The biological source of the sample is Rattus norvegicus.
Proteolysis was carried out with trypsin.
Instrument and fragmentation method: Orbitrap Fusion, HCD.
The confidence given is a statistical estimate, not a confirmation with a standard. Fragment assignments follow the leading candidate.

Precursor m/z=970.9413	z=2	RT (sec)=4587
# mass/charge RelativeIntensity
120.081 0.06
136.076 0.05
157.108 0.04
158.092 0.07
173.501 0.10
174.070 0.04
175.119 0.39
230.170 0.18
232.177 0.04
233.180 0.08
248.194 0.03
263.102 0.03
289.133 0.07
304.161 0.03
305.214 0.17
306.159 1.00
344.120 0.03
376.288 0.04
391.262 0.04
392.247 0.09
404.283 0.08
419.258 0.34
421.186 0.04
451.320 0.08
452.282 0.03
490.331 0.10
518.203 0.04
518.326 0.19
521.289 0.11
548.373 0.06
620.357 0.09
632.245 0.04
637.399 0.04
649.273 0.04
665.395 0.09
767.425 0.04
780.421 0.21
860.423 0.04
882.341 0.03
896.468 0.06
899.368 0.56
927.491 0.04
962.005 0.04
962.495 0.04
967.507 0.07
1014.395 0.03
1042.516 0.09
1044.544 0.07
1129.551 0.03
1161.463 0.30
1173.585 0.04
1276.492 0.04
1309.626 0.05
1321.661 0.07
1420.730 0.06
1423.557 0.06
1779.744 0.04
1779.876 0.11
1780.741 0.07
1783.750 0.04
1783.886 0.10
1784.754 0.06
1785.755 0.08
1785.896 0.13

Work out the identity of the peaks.
| m/z | ion |
|---|---|
| 175.12 | y1 +R |
| 306.16 | y2 +M |
| 421.19 | y3 +D |
| 649.27 | y5 +NN |
| 899.37 | y7 +SY |
| 1014.40 | y8 +D |
| 1161.46 | y9 +F |
| 1276.49 | y10 +D |
| 1423.56 | y11 +F |
| 419.26 | b1 +(+304.21)-N |
| 518.33 | b2 +V |
| 665.40 | b3 +F |
| 780.42 | b4 +D |
| 927.49 | b5 +F |
| 1042.52 | b6 +D |
| 1129.55 | b7 +S |
| 157.11 | y1-H2O |
| 158.09 | y1-NH3 |
| 289.13 | y2-NH3 |
| 518.20 | y4-NH3 |
| 632.25 | y5-NH3 |
| 882.34 | y7-NH3 |
| 391.26 | a1 |
| 490.33 | a2 |
| 637.40 | a3 |
| 263.10 | FD internal |
| 344.12 | NND internal |
| 120.08 | F immonium |
| 136.08 | Y immonium |
| 305.21 | tag ion |

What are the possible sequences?
(+304.21)-NVFDFDSYNNDMR [99%]

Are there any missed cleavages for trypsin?
No, none.

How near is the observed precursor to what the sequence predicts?
With a calculated m/z of 970.9420, the error comes to -0.8 ppm.

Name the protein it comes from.
von Willebrand factor A domain-containing protein 8 (Vwa8, A0A0G2K3W1), residues 1000 to 1012; it is shared, with other genes numbering 1.

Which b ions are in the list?
b1, b2, b3, b4, b5, b6 and b7.